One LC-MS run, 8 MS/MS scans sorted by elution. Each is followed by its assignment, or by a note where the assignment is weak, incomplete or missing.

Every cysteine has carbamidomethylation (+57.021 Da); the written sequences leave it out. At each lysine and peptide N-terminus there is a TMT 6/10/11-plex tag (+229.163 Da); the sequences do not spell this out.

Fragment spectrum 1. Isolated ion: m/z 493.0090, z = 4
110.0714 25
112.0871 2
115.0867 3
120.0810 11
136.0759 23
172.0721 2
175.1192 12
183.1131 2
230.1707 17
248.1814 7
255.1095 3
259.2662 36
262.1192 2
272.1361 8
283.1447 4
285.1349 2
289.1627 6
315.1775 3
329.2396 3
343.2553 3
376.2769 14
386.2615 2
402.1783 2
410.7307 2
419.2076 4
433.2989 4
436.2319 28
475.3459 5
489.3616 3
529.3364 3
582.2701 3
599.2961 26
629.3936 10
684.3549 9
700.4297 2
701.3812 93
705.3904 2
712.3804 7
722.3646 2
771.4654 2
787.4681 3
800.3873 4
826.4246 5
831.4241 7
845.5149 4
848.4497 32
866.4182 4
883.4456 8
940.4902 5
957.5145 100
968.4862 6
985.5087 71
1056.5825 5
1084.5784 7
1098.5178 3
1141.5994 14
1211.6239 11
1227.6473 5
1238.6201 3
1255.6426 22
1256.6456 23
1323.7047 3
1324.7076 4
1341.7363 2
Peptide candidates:
1. AREDFHVGNLYFNR isolated at M+2 | very high
Bond coverage: 10 of 13
Order not fixed by the main ion series: A1-D4
Peak identities: 110.07 = immonium H | 112.09 = immonium R-NH3 | 120.08 = immonium F | 136.08 = immonium Y | 172.07 = internal-GN | 175.12 = y1 | 230.17 = whole tag | 262.12 = internal-FN | 272.14 = y2-NH3 | 285.13 = internal-FH | 289.16 = y2 | 419.21 = y3-NH3 | 436.23 = y3 | 582.27 = y4-NH3 | 599.30 = y4 | 684.35 = b4-NH3 | 701.38 = b4 | 712.38 = y5 | 826.42 = y6 | 831.42 = b5-NH3 | 848.45 = b5 | 866.42 = y7-NH3 | 883.45 = y7 | 957.51 = a6 | 968.49 = b6-NH3 | 985.51 = b6 | 1056.58 = a7 | 1084.58 = b7 | 1141.60 = b8 | 1227.65 = a9 | 1238.62 = b9-NH3 | 1255.64 = b9 | 1256.65 = b9 M+1

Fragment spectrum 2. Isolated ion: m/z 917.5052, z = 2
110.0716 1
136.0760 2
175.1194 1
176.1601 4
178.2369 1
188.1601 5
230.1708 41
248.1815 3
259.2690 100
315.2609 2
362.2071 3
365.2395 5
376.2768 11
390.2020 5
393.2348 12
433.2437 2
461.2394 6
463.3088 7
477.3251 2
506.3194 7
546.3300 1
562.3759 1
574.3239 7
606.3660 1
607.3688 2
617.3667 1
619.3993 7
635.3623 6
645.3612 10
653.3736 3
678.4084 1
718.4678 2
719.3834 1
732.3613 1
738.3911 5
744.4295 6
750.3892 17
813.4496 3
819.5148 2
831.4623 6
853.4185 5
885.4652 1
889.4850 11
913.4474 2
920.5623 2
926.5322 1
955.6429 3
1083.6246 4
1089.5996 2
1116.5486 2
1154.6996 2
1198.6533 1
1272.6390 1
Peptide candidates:
1. CALAVSIPGEETK isolated at M+1 | high
Bond coverage: 10 of 12
Order not fixed by the main ion series: P8-E10
Peak identities: 230.17 = whole tag | 362.21 = a1 | 376.28 = y1 | 390.20 = b1 | 433.24 = a2 | 461.24 = b2 | 477.33 = y2 | 546.33 = a3 | 574.32 = b3 | 606.37 = y3 | 607.37 = y3 M+1 | 617.37 = a4 | 645.36 = b4 | 744.43 = b5 | 813.45 = b6-H2O | 831.46 = b6 | 889.49 = y6 | 926.53 = b7-H2O | 1089.60 = y8

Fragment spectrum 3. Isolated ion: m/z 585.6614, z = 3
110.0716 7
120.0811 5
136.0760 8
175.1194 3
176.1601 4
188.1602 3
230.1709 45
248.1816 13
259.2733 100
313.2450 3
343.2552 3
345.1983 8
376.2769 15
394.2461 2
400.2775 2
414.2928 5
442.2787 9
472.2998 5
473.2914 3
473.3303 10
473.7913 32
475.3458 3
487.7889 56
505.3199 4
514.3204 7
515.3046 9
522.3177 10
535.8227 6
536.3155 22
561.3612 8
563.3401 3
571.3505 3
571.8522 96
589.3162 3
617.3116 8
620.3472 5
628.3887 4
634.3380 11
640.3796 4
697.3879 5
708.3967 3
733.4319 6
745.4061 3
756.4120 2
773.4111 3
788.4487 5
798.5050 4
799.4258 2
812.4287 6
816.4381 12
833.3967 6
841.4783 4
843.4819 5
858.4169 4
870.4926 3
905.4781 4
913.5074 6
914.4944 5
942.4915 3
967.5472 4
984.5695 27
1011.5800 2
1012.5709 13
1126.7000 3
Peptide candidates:
1. GIDLSQVPTGDPLGR isolated at M+1 | low
Peak identities: 175.12 = y1 | 230.17 = whole tag | 400.28 = b2 | 442.28 = y4 | 515.30 = b3 | 628.39 = b4 | 812.43 = y8 | 843.48 = b6

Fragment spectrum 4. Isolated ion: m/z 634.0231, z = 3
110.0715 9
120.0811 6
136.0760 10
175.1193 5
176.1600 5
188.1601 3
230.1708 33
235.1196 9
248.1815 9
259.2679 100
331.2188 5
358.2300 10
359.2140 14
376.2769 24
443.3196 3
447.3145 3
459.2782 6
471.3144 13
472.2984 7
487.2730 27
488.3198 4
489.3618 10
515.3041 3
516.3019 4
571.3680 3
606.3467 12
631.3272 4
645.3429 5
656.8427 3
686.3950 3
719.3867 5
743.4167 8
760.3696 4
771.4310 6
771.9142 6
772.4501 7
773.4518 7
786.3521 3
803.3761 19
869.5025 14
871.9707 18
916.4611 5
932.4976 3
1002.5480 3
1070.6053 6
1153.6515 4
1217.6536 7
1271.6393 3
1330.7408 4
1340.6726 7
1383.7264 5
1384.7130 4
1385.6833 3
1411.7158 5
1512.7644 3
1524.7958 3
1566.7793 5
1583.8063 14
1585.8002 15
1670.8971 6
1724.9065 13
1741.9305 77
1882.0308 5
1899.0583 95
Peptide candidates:
1. ELANQIYQEALK, carrying a sodium ion in place of a proton (+21.982 Da) at an undetermined site | low
Peak identities: 136.08 = immonium Y | 230.17 = whole tag | 331.22 = a1 | 359.21 = b1 | 376.28 = y1 | 472.30 = b2 | 489.36 = y2 | 771.43 = y11++ | 1002.55 = y6 | 1340.67 = b9 | 1411.72 = b10 | 1524.80 = b11

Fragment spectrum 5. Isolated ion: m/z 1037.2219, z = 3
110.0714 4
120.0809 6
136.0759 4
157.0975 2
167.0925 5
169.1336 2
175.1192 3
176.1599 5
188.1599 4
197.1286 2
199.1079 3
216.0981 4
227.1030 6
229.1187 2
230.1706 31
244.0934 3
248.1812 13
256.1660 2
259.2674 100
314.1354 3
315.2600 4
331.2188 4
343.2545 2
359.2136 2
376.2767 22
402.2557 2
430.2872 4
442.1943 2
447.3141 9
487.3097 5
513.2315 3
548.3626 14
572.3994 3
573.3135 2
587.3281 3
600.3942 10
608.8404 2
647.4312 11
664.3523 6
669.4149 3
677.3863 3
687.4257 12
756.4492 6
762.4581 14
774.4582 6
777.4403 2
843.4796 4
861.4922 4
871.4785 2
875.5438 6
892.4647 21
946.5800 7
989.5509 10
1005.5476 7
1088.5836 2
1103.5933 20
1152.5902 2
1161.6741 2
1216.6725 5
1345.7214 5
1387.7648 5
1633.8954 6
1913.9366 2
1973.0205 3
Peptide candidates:
1. TVGLSSSQNIEFLDPESQAIDVTAK isolated at M+2 | very high
Bond coverage: 20 of 24
Order not fixed by the main ion series: F12-D14, P15-E16, S17-Q18
Peak identities: 120.08 = immonium F | 157.10 = internal-VG | 199.11 = internal-PE-CO | 216.10 = internal-SQ | 227.10 = internal-PE | 229.12 = internal-LD | 230.17 = whole tag | 314.14 = internal-PES | 331.22 = b1 | 376.28 = y1 | 430.29 = b2 | 442.19 = internal-PESQ | 447.31 = y2 | 487.31 = b3 | 513.23 = internal-PESQA | 548.36 = y3 | 572.40 = a4 | 600.39 = b4 | 647.43 = y4 | 669.41 = b5-H2O | 687.43 = b5 | 756.45 = b6-H2O | 762.46 = y5 | 774.46 = b6 | 843.48 = b7-H2O | 861.49 = b7 | 875.54 = y6 | 946.58 = y7 | 989.55 = b8 | 1103.59 = b9 | 1161.67 = y9 | 1216.67 = b10 | 1345.72 = b11 | 1387.76 = y11

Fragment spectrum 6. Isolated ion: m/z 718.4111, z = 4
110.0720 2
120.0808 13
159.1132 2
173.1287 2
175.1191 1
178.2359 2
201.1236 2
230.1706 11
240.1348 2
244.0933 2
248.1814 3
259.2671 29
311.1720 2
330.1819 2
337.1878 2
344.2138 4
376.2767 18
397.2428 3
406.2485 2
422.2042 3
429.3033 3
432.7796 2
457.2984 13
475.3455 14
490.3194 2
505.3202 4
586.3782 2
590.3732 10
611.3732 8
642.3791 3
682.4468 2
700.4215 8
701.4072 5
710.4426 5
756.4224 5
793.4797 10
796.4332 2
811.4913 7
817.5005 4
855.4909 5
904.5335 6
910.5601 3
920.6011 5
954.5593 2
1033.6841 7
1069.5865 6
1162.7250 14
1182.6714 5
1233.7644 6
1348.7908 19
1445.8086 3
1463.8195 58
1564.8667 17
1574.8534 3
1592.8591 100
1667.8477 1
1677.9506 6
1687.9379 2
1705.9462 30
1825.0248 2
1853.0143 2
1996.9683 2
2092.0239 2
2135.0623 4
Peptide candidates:
1. KLGYIEADDELFISVQDVK isolated at M+1 | very high
Bond coverage: 14 of 18
Order not fixed by the main ion series: K1-Y4, V15-Q16
Peak identities: 120.08 = immonium F | 173.13 = internal-IS-CO | 201.12 = internal-IS | 230.17 = whole tag | 244.09 = internal-QD | 376.28 = y1 | 475.35 = y2 | 590.37 = y3 | 700.42 = y4-H2O | 701.41 = y4-NH3 | 817.50 = y5 | 904.53 = y6 | 920.60 = b4 | 1033.68 = b5 | 1162.73 = b6 | 1233.76 = b7 | 1348.79 = b8 | 1445.81 = b9-H2O | 1463.82 = b9 | 1564.87 = a10 | 1574.85 = b10-H2O | 1592.86 = b10 | 1677.95 = a11 | 1687.94 = b11-H2O | 1705.95 = b11 | 1825.02 = a12 | 1853.01 = b12

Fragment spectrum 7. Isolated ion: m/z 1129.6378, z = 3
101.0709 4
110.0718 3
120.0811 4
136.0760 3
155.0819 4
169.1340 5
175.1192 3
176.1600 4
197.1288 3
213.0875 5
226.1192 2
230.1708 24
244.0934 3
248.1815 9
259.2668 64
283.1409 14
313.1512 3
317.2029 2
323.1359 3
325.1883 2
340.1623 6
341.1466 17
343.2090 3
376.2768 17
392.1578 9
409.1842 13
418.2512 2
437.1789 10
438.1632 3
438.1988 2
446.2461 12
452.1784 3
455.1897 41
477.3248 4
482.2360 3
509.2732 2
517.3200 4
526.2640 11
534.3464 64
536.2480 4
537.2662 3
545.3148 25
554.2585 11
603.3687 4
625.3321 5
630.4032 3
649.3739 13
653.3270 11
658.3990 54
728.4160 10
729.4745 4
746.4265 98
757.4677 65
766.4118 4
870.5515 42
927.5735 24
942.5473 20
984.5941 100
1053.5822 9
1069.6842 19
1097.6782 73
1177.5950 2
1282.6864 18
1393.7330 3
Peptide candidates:
1. SEVLVLGGIPGQGDVVLLQPDQPVPN[Deamidated]GTK isolated at M+1 | high
Bond coverage: 16 of 28
Order not fixed by the main ion series: P10-Q19, P20-Q22, P23-V24
Peak identities: 101.07 = immonium Q | 155.08 = internal-PG | 169.13 = internal-PV-CO | 197.13 = internal-PV | 213.09 = internal-PD | 226.12 = internal-QP | 230.17 = whole tag | 244.09 = internal-DQ | 283.14 = internal-PGQ | 317.20 = b1 | 325.19 = y4++ | 340.16 = internal-PGQG | 341.15 = internal-QPD | 376.28 = y1 | 418.25 = a2 | 438.20 = internal-PDQP | 446.25 = b2 | 455.19 = internal-PGQGD | 477.32 = y2 | 517.32 = a3 | 534.35 = y3 | 537.27 = internal-PDQPV | 545.31 = b3 | 554.26 = internal-PGQGDV | 630.40 = a4 | 649.37 = y4 | 658.40 = b4 | 728.42 = y5-H2O | 729.47 = a5 | 746.43 = y5 | 757.47 = b5 | 870.55 = b6 | 927.57 = b7 | 942.55 = y7 | 984.59 = b8 | 1053.58 = y8-NH3 | 1069.68 = a9 | 1097.68 = b9 | 1282.69 = y10

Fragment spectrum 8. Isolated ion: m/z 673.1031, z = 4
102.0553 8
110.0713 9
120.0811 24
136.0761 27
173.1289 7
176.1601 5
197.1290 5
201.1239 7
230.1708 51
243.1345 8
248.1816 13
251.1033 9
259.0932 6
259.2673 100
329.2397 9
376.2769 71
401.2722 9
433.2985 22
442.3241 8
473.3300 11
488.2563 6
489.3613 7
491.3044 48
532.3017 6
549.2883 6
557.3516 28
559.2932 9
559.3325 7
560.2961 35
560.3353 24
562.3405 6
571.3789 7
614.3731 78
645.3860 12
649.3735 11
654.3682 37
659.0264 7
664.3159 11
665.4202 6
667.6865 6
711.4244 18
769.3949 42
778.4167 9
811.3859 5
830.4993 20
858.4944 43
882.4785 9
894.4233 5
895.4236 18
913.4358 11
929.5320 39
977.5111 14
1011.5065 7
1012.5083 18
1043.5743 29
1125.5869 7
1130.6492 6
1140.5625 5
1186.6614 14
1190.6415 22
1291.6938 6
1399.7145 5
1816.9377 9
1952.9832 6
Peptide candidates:
1. VIDGPFANFTGSIEEIDYDK isolated at M+1 | very high
Bond coverage: 16 of 19
Order not fixed by the main ion series: G11-I13
Peak identities: 102.06 = immonium E | 120.08 = immonium F | 136.08 = immonium Y | 173.13 = internal-SI-CO | 201.12 = internal-SI | 230.17 = whole tag | 243.13 = internal-IE | 259.09 = internal-EE | 329.24 = b1 | 376.28 = y1 | 442.32 = b2 | 491.30 = y2 | 557.35 = b3 | 614.37 = b4 | 654.37 = y3 | 711.42 = b5 | 769.39 = y4 | 830.50 = a6 | 858.49 = b6 | 882.48 = y5 | 929.53 = b7 | 1043.57 = b8 | 1140.56 = y7 | 1190.64 = b9 | 1291.69 = b10

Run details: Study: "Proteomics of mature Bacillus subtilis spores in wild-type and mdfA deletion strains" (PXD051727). The biological material was derived from Bacillus subtilis PY79. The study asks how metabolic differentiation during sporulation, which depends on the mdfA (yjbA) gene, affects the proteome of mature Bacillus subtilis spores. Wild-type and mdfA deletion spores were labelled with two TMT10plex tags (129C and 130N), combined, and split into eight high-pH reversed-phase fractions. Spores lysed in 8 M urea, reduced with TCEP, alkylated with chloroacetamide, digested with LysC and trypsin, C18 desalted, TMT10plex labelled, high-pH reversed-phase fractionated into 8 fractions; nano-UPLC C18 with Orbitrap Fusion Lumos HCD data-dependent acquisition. Experimental condition: strain: PY79; material: mature spores; extract: high pH reversed-phase peptide fraction; fraction: 4. Digestion enzyme: trypsin.